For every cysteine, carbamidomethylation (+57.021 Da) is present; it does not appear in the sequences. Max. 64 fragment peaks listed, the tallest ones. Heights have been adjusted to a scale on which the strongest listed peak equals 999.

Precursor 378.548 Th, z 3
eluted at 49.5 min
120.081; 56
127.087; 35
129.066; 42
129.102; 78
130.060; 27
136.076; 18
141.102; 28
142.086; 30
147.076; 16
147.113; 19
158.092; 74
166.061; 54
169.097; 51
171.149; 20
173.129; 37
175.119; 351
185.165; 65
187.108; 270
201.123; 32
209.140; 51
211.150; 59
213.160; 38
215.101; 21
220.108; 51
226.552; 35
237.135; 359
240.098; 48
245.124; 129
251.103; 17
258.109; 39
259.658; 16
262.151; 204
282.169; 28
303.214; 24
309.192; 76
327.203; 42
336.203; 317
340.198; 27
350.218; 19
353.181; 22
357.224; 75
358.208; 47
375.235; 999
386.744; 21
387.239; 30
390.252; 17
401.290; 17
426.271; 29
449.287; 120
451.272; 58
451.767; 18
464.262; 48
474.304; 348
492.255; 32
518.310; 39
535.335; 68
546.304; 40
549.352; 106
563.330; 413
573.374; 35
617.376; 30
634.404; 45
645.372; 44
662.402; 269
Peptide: no peptide assigned

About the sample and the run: Sample source (organism): Fervidobacterium pennivorans DSM 9078. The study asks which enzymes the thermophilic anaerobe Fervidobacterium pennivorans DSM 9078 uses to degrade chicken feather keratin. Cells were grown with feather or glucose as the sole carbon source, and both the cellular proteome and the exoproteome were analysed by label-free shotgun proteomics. Recorded for this sample: strain: DSM 9078; genome: CP003260. Protein cleavage by trypsin. Mass spectrometer used: Orbitrap Exploris 480.